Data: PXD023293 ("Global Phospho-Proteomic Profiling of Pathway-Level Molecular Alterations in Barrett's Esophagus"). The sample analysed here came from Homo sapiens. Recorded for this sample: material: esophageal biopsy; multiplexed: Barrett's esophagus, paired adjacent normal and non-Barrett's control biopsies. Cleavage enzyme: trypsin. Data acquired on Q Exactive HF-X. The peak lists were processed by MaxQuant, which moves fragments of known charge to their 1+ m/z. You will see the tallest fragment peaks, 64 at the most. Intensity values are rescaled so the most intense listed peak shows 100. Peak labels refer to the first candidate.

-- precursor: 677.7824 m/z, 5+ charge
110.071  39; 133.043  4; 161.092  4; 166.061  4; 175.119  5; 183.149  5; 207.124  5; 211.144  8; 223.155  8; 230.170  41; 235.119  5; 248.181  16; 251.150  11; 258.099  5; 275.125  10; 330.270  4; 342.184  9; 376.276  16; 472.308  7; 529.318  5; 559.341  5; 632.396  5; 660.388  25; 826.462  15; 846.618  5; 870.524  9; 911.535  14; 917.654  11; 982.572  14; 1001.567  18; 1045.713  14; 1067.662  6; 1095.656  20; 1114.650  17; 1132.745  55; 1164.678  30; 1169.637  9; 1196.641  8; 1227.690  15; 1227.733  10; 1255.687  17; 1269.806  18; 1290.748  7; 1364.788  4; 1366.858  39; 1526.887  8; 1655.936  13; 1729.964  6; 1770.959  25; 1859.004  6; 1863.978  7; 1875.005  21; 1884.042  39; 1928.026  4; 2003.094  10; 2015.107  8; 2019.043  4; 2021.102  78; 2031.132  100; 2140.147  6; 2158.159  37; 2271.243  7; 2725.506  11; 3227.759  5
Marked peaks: 376.276 = y1, 846.618 = y3, 917.654 = y4, 1045.713 = y5, 1132.745 = y6, 1269.806 = y7, 1366.858 = y8, 1526.887 = y9, 1655.936 = y10, 1770.959 = y11, 1884.042 = y12, 2021.102 = y13, 2158.159 = y14, 2271.243 = y15, 2725.506 = y19, 660.388 = b4, 870.524 = b6, 1001.567 = b7, 1114.650 = b8, 1227.733 = b9, 1364.788 = b10, 1729.964 = b13, 1859.004 = b14, 2019.043 = b15, 2003.094 = y13-H2O, 2140.147 = y14-H2O, 161.092 = a2, 632.396 = a4, 183.149 = int. PL-CO, 207.124 = int. PH-CO, 211.144 = int. PL, 223.155 = int. IH-CO, 235.119 = int. PH, 251.150 = int. IH, 275.125 = int. HH, 342.184 = int. PLM, 472.308 = int. NK(tmt), 559.341 = int. SNK(tmt), 110.071 = immonium H, 133.043 = immonium C(cam), 230.170 = whole tag
Peptide: TSNK(tmt)PLMIIHHLDEC(cam)PHSQALK(tmt)K(tmt)
Certainty: 0.99
Runners-up: none found
Modified residues: a TMT 6/10/11-plex tag on K4, carbamidomethylation on C15, a TMT 6/10/11-plex tag on K22 and a TMT 6/10/11-plex tag on K23; Molecular formula: C141[13C]12H253N38[15N]3O40S2; Theoretical neutral mass: 3383.8779 Da; Precursor mass error: -0.7 ppm; Matched intensity: 66%; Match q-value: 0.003; Protein match: Anterior gradient protein 2 homolog (AGR2, O95994); Position in protein: 67-89; Residues the ladder does not order: T1-K4, P5-L6, L21-K22